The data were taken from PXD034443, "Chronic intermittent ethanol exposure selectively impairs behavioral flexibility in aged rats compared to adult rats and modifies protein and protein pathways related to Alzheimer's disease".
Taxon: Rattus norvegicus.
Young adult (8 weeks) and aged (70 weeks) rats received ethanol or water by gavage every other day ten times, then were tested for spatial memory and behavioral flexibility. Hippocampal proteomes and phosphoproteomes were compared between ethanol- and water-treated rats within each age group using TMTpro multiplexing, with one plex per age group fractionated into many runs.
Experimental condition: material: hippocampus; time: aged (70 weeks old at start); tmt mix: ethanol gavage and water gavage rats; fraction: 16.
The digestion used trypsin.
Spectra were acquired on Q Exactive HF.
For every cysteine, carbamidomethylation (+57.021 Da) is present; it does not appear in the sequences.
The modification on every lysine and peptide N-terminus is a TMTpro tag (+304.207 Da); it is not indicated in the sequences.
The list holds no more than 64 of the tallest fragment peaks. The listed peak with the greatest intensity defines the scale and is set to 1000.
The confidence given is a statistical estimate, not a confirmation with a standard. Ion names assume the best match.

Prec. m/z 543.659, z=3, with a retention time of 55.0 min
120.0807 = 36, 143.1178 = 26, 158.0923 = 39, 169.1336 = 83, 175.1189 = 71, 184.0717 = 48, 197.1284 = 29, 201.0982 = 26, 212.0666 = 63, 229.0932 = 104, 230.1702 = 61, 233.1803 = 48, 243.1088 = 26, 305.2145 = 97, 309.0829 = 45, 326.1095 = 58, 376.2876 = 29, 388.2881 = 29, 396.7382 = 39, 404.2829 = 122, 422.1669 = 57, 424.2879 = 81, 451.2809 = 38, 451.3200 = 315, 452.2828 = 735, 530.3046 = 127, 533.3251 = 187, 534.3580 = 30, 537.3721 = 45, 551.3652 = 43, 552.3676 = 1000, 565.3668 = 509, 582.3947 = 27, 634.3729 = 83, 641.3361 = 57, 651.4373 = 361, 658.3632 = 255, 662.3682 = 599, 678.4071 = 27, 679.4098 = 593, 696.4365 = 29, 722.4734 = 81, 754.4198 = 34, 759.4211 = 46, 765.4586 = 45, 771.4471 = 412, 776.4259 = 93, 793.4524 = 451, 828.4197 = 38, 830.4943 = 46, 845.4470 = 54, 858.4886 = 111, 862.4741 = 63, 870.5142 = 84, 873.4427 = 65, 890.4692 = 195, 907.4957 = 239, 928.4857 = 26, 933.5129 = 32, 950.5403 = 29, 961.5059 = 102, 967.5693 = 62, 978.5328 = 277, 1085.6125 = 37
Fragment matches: {"y2": 552.3676, "b1": 452.2828, "b3": 679.4098, "b2": 565.3668, "b4": 793.4524, "y3": 651.4373, "y1": 451.3200, "b6": 978.5328, "b5": 907.4957, "b5-17": 890.4692, "int(NN)": 229.0932, "b6-17": 961.5059, "cleaved tag": 305.2145, "b4-17": 776.4259, "y4": 722.4734, "a1": 424.2879, "a2": 537.3721, "a4": 765.4586, "F immonium": 120.0807, "y2-18": 534.3580, "a6": 950.5403, "int(NN-28)": 201.0982}
Peptide candidates:
* FINNNAVTK (secure)
Cleavages seen: 8 of 8; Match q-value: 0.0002; Source protein: Cullin-1 (Cul1, A0A8I5Y0H0); Location: 402-410; Protein's organism: Rattus norvegicus; Neutral mass: 1627.955 Da